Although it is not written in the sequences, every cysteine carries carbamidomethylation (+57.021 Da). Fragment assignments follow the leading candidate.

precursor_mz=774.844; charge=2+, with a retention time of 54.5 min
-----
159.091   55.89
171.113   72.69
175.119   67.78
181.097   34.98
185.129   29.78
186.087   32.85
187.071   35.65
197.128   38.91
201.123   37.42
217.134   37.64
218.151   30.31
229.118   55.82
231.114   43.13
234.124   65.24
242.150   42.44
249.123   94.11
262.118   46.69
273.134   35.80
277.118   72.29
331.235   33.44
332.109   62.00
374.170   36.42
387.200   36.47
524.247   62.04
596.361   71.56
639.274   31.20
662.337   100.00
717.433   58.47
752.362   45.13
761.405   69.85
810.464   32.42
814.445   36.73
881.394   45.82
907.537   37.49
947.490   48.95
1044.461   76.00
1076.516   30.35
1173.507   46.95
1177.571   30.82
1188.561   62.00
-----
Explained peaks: y1 175.119, a2 249.123, b2 277.118, y4 524.247, y5 639.274, y6 752.362, y7 881.394, y8 1044.461, y9 1173.507
Suggested sequence: EFVEYELDEYGR, 99%
PTMs: none; Molecular formula: C70H97N15O25; Matched intensity: 27%; Bonds covered: 8 of 11; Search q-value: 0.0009; Precursor neutral mass: 1547.673 Da
Likely co-fragmented peptide: ADSPTEWVSEDLAK, charge 2, m/z 774.36; its peaks: b2 187.071, y2 218.151, y3 331.235, y6 662.337, y7 761.405, y10 1177.571

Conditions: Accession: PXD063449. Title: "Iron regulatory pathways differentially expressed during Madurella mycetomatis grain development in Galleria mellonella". The material is from Madurella mycetomatis. Peptides were generated by digestion with trypsin. Spectra were acquired by HCD fragmentation; the instrument was Q Exactive.